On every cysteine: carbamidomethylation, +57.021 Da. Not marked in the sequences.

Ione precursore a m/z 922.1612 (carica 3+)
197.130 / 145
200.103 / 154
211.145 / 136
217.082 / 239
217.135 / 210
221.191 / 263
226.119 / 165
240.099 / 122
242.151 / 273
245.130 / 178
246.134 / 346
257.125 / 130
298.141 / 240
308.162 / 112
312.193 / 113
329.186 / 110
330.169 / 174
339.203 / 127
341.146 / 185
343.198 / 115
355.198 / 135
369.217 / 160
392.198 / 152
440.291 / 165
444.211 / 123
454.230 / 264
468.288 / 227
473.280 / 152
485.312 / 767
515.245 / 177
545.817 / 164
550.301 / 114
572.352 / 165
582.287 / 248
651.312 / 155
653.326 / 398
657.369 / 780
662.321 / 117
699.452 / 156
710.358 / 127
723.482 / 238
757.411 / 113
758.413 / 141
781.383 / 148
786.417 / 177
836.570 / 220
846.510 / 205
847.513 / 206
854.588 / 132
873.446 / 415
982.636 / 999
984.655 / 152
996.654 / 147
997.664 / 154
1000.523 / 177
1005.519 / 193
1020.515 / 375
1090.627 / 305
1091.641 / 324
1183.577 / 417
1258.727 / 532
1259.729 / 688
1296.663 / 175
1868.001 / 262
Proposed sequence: DSLQAFFALANTNLPAPFFTLPQLK
Confidence: 90%
Calculated monoisotopic mass: 2763.4636 Da | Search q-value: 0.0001 | Order not shown by the fragments: D1-Q4, F7-L14, P15-A16, P17-F18, T20-L21, P22-K25
Fragment ions: y4 = 485.31 | y11 isotope = 1259.73 | y11 = 1258.73 | y9 = 1090.63 | y17-NH3 = 1868.00 | b3-H2O = 298.14 | y4-NH3 = 468.29 | y7 isotope = 847.51 | y7 = 846.51 | b5 = 515.25 | y9++ = 545.82 | y6 = 699.45 | internal PFF = 392.20 | internal LPQ = 339.20 | b4 = 444.21 | b6 = 662.32 | internal TLP = 312.19 | internal SLQ = 329.19

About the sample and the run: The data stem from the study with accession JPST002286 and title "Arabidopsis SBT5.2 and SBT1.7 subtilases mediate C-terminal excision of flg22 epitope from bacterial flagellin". Sample conditions: organism: Arabidopsis thaliana; strain: Columbia; material: submerged culture medium; genotype: wild type; medium: B5 liquid medium with 1% sucrose; extract: Lys-C/trypsin digest. Protein cleavage by trypsin. The instrument in this experiment was Q Exactive; ions were fragmented by HCD.